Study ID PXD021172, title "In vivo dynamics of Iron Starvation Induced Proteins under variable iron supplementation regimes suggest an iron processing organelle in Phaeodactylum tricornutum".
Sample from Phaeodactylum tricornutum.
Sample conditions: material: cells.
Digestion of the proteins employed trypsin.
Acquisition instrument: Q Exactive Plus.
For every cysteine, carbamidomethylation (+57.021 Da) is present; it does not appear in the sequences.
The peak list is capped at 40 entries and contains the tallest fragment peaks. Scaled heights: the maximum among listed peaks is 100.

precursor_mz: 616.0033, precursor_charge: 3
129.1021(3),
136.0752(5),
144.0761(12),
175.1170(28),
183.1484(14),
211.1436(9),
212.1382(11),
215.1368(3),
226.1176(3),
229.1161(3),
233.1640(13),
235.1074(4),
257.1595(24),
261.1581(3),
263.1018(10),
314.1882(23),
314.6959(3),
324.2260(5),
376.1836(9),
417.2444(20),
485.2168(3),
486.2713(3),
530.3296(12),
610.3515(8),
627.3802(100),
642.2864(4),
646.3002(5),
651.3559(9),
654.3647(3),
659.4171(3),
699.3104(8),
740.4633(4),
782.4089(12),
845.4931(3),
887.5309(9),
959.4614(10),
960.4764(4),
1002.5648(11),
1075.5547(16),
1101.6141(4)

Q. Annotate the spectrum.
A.
  175.1170 y1+
  417.2444 y3+
  530.3296 y4+
  627.3802 y5+
  740.4633 y6+
  887.5309 y7+
  1002.5648 y8+
  1101.6141 y9+
  261.1581 b2+
  486.2713 b5+
  646.3002 b6+
  959.4614 b9+
  610.3515 y5-NH3+
  233.1640 a2+
  183.1484 internal LP-CO
  211.1436 internal LP
  226.1176 internal GPA
  235.1074 internal DF-CO
  263.1018 internal DF
  324.2260 internal LPL
  376.1836 internal DFL
  642.2864 internal PACVVD

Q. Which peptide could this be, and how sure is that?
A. FIGPACVVDFLPLLER
ID confidence: 99%

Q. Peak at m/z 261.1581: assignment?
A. The signal at m/z 261.1581 corresponds to b2+, namely the first 2 residues (FI), charge 1+.

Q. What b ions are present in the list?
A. b2, b5, b6 and b9.

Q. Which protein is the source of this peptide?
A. Uncharacterized protein (PTTT1_LOCUS29777, A0A8J9TPZ3), residues 74 to 89.